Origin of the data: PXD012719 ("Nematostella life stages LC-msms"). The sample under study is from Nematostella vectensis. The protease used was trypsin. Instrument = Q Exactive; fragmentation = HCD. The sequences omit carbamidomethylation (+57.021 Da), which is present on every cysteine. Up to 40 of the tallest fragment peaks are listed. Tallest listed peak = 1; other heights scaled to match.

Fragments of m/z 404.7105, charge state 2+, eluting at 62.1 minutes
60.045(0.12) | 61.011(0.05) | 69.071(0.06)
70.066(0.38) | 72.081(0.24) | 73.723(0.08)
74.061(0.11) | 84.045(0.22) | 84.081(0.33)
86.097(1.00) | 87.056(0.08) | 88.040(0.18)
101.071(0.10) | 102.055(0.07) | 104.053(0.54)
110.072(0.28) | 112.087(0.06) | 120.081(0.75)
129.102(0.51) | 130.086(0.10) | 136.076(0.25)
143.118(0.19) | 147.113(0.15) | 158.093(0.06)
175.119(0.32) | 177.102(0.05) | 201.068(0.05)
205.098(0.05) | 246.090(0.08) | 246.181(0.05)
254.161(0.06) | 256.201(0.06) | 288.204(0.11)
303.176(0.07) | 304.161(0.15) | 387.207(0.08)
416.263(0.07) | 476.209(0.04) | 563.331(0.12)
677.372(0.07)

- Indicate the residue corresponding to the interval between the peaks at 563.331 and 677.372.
  Peak-to-peak difference 114.041; matches asparagine (N), residue mass 114.043.

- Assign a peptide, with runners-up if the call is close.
  MNIFAGR (0.90)

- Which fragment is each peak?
  86.097 [imm(L/I)], 87.056 [imm(N)], 104.053 [imm(M)], 112.087 [imm(R-17)], 120.081 [imm(F)], 158.093 [y1-17], 175.119 [y1], 246.090 [b2], 303.176 [y3], 563.331 [y5], 677.372 [y6]